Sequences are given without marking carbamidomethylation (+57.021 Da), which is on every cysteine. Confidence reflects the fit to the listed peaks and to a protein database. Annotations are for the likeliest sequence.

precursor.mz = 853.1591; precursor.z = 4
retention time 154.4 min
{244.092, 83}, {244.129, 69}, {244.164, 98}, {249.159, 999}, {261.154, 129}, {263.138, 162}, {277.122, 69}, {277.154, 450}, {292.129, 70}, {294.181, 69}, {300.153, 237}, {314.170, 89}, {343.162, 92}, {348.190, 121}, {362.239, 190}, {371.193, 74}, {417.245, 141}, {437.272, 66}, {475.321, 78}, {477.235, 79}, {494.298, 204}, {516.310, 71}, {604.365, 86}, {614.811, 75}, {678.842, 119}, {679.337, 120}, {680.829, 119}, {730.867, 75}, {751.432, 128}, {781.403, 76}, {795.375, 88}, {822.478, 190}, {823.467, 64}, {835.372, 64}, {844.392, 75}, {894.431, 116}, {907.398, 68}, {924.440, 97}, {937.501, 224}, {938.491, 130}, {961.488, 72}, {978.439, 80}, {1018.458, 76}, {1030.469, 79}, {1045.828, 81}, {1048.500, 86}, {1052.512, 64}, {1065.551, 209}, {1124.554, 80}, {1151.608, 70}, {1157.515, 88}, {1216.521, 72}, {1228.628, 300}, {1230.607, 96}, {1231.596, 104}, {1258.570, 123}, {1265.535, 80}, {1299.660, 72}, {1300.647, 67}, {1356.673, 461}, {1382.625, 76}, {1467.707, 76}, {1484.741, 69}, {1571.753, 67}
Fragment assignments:
  362.239 y3 +SKK
  475.321 y4 +I
  604.365 y5 +E
  751.432 y6 +F
  822.478 y7 +A
  937.501 y8 +D
  1065.551 y9 +Q
  1228.628 y10 +Y
  614.811 y10(2+)
  1299.660 y11 +A
  1356.673 y12 +G
  678.842 y12(2+)
  1484.741 y13 +Q
  1571.753 y14 +S
  277.154 b2 +YL
  348.190 b3 +A
  477.235 b4 +E
  1467.707 y13-NH3
  1018.458 b19-H2O(2+)
  249.159 a2
  244.092 int(QD)
  244.129 int(DK)
  292.129 int(YQ)
  300.153 int(AEV)
  314.170 int(LAE)
  371.193 int(AEVA)
Call: YLAEVAAADDKM[+15.9949]DTITNSQGAYQDAFEISKK
ID confidence: confident, 99%
Mods: oxidation on M12
Theoretical neutral mass: 3408.6031 Da
Bonds covered: 15 of 30
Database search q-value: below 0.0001
Source protein: Tyrosine 3-monooxygenase/tryptophan 5-monooxygenase activation protein, theta polypeptide a (ywhaqa, Q7ZUM0)
Position in protein: 128-158
Organism: Danio rerio
Order taken from the database: Y1-L2, V5-N17, S29-K31

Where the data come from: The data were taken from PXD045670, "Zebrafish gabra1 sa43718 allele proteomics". The biological source of the sample is Danio rerio. Recorded for this sample: material: whole brain homogenate. Digestion protease: trypsin. Run on Q Exactive.